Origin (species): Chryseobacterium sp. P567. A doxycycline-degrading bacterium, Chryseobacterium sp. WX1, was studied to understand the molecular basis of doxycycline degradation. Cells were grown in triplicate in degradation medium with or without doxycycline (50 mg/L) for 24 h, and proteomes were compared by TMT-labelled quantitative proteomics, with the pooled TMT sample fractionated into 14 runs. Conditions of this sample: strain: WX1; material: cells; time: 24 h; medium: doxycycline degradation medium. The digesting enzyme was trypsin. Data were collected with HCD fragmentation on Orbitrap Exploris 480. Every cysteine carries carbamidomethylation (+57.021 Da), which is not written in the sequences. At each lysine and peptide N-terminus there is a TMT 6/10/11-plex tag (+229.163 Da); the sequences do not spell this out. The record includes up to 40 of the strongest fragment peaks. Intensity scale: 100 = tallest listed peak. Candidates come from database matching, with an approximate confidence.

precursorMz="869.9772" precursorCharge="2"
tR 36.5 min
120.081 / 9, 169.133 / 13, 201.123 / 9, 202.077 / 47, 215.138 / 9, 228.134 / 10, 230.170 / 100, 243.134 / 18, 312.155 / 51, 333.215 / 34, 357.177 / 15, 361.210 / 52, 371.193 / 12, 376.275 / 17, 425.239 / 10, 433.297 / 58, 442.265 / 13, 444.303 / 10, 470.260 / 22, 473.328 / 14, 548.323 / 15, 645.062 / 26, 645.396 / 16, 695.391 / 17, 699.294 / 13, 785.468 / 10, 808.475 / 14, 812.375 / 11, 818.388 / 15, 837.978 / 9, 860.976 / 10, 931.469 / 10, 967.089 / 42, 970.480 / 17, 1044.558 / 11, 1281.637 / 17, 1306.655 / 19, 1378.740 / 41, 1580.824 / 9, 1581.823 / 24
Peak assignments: 376.275 y1, 433.297 y2, 548.323 y3, 695.391 y4, 808.475 y5, 1378.740 y11, 361.210 b1, 818.388 b6, 931.469 b7, 1044.558 b8, 1306.655 b10, 333.215 a1, 860.976 prec-H2O(2+), 120.081 immonium F, 230.170 intact tag
Suggested sequence: MPSSGEILFDGK
How sure: 99%
Modified residues: only the fixed ones
Calculated mass: 1737.9377 Da
Mass error: +1.2 ppm
Intensity explained: 49%
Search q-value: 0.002
Precursor neutral mass: 1737.940 Da
Residues whose order the peaks leave open: P2-E6